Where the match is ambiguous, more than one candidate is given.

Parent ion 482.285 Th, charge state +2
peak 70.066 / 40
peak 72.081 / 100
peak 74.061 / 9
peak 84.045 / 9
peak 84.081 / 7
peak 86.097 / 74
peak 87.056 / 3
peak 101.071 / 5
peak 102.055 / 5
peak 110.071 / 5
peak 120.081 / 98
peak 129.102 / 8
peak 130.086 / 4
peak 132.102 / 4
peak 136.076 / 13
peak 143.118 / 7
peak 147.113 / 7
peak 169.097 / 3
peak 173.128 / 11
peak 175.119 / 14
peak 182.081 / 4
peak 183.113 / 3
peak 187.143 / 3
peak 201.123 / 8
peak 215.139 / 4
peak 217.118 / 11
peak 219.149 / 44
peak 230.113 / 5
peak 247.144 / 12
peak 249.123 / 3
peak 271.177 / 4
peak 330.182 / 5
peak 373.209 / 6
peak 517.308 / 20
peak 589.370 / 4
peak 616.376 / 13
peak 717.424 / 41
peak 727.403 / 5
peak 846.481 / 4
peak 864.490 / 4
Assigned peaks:
175.119,y1 +R
517.308,y4 +TQI
616.376,y5 +V
717.424,y6 +T
864.490,y7 +F
247.144,b2 +VF
271.177,y2-NH3
846.481,y7-H2O
330.182,b3-H2O
219.149,a2
173.128,int TV-CO
183.113,int TV-H2O
201.123,int TV
230.113,int TQ
249.123,int FT
72.081,immonium V
74.061,immonium T
84.045,immonium Q-NH3
86.097,immonium L/I
101.071,immonium Q
120.081,immonium F
Assignment: VFTVTQIR
Confidence: almost certain
Mods: none
Formula: C44H74N12O12
Calculated monoisotopic mass: 962.5549 Da
Intensity explained: 77%
Cleavages seen: 5 of 7
From protein: Synaptic vesicle glycoprotein 2B (sv2bb, X1WCQ3)
Measured neutral mass: 962.555 Da

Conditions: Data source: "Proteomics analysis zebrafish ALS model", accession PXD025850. Taxonomy: Danio rerio. Sample details: material: whole larvae; time: 6 days post fertilization. The enzyme used for digestion was trypsin. Instrument of acquisition: Q Exactive.